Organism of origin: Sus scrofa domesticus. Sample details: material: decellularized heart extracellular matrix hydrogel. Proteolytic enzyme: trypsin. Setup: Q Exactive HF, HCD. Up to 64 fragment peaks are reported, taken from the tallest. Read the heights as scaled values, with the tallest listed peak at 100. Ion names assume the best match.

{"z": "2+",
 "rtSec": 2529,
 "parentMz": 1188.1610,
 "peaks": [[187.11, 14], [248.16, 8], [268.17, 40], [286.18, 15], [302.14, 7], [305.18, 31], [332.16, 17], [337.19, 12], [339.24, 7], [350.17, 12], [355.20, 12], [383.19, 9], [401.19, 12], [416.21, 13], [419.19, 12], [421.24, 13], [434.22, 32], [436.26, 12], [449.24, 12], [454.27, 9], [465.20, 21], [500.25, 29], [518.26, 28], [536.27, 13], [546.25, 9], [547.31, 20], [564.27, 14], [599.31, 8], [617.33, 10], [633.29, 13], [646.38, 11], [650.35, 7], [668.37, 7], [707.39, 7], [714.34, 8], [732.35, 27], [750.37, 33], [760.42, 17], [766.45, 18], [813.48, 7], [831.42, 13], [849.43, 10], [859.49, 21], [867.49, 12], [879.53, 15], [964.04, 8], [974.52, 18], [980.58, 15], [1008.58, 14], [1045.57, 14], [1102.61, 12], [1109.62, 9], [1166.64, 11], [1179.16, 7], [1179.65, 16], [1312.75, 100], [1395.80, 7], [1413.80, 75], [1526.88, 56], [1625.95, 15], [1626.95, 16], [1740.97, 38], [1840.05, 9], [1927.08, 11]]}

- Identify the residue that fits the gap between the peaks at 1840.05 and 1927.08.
  Gap of 87.03 observed, consistent with residue mass 87.03 for serine (S).

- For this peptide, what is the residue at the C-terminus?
  Lysine (K)

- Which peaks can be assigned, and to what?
  b2: 187.11
y2: 248.16
b3-18: 268.17
b3: 286.18
internal SVD: 302.14
y3: 305.18
internal SVY-18: 332.16
internal PLK: 339.24
internal SVY: 350.17
y4-18: 416.21
a4: 421.24
y4: 434.22
b4: 449.24
internal PLKD: 454.27
internal YSVD: 465.20
b5-18: 518.26
b5: 536.27
y5: 547.31
b6-18: 617.33
y6: 646.38
y13(2+): 707.39
b7-18: 732.35
b7: 750.37
y7: 760.42
y15(2+): 813.48
b8-18: 831.42
b8: 849.43
y8: 859.49
y18(2+): 964.04
y9: 974.52
y19(2+): 1045.57
y10: 1102.61
parent-18(2+): 1179.16
parent-17(2+): 1179.65
y12: 1312.75
y13: 1413.80
y14: 1526.88
y15: 1625.95
y15 iso1: 1626.95
y16: 1740.97
y17: 1840.05
y18: 1927.08

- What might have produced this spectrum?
  VSVYSVDVITPLKDVNVIEGTK (confidence 99%)

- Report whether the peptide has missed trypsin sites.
  The missed-cleavage count is 1, with no cut after K13.

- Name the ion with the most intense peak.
  Ion: y12. m/z: 1312.75. Corresponds to the last 12 residues (PLKDVNVIEGTK), charge 1+.